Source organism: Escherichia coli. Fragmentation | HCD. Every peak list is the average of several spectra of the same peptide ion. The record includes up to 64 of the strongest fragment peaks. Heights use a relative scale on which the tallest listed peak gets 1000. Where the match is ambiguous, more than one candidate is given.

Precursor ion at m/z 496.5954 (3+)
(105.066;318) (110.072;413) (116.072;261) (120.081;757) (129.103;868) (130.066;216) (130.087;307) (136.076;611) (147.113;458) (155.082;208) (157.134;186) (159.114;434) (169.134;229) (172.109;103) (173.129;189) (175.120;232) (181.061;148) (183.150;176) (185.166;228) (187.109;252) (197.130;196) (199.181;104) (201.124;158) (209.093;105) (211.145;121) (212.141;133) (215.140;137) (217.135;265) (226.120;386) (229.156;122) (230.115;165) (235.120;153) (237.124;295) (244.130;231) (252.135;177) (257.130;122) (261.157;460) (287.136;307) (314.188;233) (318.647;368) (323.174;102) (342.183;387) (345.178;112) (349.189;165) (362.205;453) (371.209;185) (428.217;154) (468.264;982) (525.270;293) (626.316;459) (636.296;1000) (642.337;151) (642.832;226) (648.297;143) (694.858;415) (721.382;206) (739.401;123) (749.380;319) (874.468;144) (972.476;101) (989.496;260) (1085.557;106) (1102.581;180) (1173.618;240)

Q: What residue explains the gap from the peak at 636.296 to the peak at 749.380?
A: Observed 113.084, residue mass 113.084, matched to leucine or isoleucine (L/I).

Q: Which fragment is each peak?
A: y1-18 = 129.103, y1-17 = 130.087, Imm-Y = 136.076, y1 = 147.113, a2 = 159.114, b2 = 187.109, internal LT-18 = 197.130, internal LT = 215.140, y2-17 = 244.130, y2 = 261.157, internal SQA = 287.136, y3-17 = 345.178, y3 = 362.205, y4 = 525.270, y5 = 626.316, b6 = 636.296, y11-18^2+ = 642.337, y11-17^2+ = 642.832, y12^2+ = 694.858, a7 = 721.382, y6 = 739.401, b7 = 749.380, y8-17 = 972.476, y8 = 989.496, y9-17 = 1085.557, y9 = 1102.581, y10 = 1173.618

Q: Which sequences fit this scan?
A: VSQALDILTYTNK plus a sodium ion in place of a proton (+21.982 Da), site not determined, probability 99%

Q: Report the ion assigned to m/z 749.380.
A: m/z 749.380 is labelled b7, which refers to the first 7 residues (VSQALDI), charge 1+.

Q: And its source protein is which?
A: Large ribosomal subunit protein uL22 (rplV, P61175), residues 29 to 41.

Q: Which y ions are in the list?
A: y1, y2, y3, y4, y5, y6, y8, y9, y10 and y12.

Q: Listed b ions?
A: b2, b6 and b7.